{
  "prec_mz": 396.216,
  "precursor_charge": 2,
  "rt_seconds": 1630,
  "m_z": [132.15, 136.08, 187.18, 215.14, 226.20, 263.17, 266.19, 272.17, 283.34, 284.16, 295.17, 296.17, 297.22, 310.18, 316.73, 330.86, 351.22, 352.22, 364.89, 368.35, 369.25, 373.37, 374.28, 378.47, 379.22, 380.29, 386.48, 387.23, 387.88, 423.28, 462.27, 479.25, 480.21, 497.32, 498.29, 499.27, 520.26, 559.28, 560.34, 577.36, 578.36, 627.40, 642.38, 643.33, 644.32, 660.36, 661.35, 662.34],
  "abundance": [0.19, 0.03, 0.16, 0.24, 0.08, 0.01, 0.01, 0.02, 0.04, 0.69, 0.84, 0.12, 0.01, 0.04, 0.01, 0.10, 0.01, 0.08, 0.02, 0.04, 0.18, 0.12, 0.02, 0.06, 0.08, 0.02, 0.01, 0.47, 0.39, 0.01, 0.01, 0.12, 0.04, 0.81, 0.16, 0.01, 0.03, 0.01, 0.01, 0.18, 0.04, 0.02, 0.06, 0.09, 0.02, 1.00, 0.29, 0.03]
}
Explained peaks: 132.15 y1 | 295.17 y2 | 423.28 y3 | 520.26 y4 | 577.36 y5 | 215.14 b2 | 369.25 b4 | 497.32 b5 | 660.36 b6 | 479.25 b5-H2O | 642.38 b6-H2O | 643.33 b6-NH3 | 187.18 a2 | 387.23 parent-H2O²⁺ | 136.08 Y immonium | 498.29 b5 M+1 | 578.36 y5 M+1 | 644.32 b6-NH3 M+1 | 661.35 b6 M+1
What it could be: {"TLGPQYL": "99%"}
Monoisotopic mass: 790.4225 Da; Explained intensity: 70%; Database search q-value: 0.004; Protein match: CUGBP Elav-like family member 1 (CELF1, Q92879); Position in protein: 222-228

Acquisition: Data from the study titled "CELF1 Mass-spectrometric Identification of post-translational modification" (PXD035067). The sample is from Homo sapiens. Recorded for this sample: strain: MCF-10A; material: cells, GFP-CELF1 immunoprecipitate gel band; genotype: overexpression of GFP-tagged wild-type CELF1; extract: chymotrypsin digest. Cleavage enzyme: chymotrypsin. Acquisition details: instrument Orbitrap Fusion Lumos, fragmentation CID. MS2 resolution: low (0.5 m/z tolerance).